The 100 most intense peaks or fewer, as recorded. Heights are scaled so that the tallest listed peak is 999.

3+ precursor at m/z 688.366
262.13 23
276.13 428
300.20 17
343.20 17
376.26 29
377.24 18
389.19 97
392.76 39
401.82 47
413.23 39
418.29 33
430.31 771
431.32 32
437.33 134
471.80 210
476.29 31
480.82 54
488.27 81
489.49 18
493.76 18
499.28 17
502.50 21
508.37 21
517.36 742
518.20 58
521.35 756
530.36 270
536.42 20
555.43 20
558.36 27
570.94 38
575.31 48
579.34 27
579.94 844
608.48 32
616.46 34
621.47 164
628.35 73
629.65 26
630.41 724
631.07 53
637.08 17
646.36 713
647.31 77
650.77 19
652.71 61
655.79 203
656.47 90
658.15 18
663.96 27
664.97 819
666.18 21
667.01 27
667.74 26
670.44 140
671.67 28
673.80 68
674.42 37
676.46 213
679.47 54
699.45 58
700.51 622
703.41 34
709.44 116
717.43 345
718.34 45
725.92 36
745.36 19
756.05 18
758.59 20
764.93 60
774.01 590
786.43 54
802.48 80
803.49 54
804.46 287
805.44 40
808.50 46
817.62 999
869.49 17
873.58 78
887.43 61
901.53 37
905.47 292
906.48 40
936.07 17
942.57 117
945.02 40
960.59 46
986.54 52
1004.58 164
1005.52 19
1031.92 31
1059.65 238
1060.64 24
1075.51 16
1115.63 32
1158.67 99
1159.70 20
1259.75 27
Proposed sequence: [+229.1629]-STPTSVASVVTSAESPASR
Probability: 99%
Modified residues: a TMT 6/10/11-plex tag on the N-terminus
Formula: C83[13C]4H148N23[15N]O33
Monoisotopic mass: 2062.0745 Da
Explained intensity: 79%
Bond coverage: 15 of 18
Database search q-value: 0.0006
Observed mass: 2062.076 Da
Residues whose order the peaks leave open: S1-T2, P3-T4, P16-A17
Fragment annotation:
y2+	262.13
y4-NH3+	413.23
b2+	418.29
y4+	430.31
y4+ 13C	431.32
b7++	437.33
y5+	517.36
y5+ 13C	518.20
b9-H2O++	521.35
b9++	530.36
b10++	579.94
b4+	616.46
b11-H2O++	621.47
y6-H2O+	628.35
b11++	630.41
y6+	646.36
y6+ 13C	647.31
b12-H2O++	664.97
y7-H2O+	699.45
b13-H2O++	700.51
b5+	703.41
b13++	709.44
y7+	717.43
y7+ 13C	718.34
b14++	774.01
y8-H2O+	786.43
b6+	802.48
y8+	804.46
y8+ 13C	805.44
b15++	817.62
b7+	873.58
b17++	901.53
y9+	905.47
y9+ 13C	906.48
b8-H2O+	942.57
b18++	945.02
b8+	960.59
y10-H2O+	986.54
y10+	1004.58
y10+ 13C	1005.52
b9+	1059.65
b9+ 13C	1060.64
b10+	1158.67
b10+ 13C	1159.70
b11+	1259.75

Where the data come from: The origin of the sample is Homo sapiens. Sample conditions: run type: fraction series; strain: Jurkat; material: cells; health: T-cell acute lymphoblastic leukemia cell line; time: 4 hours; tmt channels: vehicle (DMSO) x3, ALV1 1 µM, ALV2 1 µM; fraction: 8. The proteins were cleaved with trypsin. Instrument: Orbitrap Fusion Lumos (fragmentation by CID). MS2 resolution: low (0.5 m/z tolerance).